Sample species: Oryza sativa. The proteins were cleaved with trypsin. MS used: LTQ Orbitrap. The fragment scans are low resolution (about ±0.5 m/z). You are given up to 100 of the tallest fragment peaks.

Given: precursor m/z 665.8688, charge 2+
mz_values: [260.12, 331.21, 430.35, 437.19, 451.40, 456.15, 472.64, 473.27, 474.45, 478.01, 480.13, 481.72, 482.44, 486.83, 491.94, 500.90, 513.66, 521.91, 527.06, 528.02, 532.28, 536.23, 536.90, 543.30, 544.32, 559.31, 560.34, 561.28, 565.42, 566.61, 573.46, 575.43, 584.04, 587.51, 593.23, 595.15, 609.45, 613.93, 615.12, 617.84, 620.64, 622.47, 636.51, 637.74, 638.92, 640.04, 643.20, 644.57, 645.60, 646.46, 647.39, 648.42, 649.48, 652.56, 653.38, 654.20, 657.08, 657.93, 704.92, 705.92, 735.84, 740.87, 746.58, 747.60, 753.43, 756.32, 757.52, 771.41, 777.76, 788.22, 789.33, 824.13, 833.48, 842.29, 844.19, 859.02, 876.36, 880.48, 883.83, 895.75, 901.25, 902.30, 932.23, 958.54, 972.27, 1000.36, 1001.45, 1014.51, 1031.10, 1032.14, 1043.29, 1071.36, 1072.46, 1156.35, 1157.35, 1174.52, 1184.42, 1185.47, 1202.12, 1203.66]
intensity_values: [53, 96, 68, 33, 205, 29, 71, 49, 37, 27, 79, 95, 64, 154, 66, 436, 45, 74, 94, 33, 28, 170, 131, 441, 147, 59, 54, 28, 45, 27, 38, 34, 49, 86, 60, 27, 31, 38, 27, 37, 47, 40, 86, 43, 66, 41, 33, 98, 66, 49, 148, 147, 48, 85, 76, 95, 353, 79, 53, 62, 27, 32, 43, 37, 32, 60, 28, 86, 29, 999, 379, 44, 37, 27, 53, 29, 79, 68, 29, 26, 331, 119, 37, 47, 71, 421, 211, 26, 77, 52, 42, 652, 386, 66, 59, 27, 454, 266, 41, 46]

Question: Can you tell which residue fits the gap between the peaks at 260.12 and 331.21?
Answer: The two peaks differ by 71.09; this matches alanine (A), residue mass 71.04.

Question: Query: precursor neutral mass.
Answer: 1329.723 Da, where the mass equals 2 times (m/z − 1.00728).

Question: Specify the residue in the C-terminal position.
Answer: It is lysine (K).

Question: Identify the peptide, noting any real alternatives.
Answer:
1) RC(cam)GWLDIVALK 99%

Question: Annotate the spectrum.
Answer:
* 260.12 = y_2
* 331.21 = y_3
* 543.30 = y_5
* 771.41 = y_7
* 1014.51 = y_9
* 1174.52 = y_10
* 788.22 = b_6
* 901.25 = b_7
* 451.40 = b_7(2+)
* 1000.36 = b_8
* 500.90 = b_8(2+)
* 1071.36 = b_9
* 536.23 = b_9(2+)
* 1184.42 = b_10
* 753.43 = y_7-H2O
* 657.08 = precursor-H2O(2+)
* 544.32 = y_5 13C
* 789.33 = b_6 13C
* 902.30 = b_7 13C
* 1001.45 = b_8 13C
* 1072.46 = b_9 13C
* 1185.47 = b_10 13C

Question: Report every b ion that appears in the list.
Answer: b6, b7, b8, b9 and b10.

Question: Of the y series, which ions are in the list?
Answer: y2, y3, y5, y7, y9 and y10.

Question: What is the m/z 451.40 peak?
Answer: At m/z 451.40 the ion is b_7(2+), which denotes the first 7 residues (RCGWLDI), charge 2+.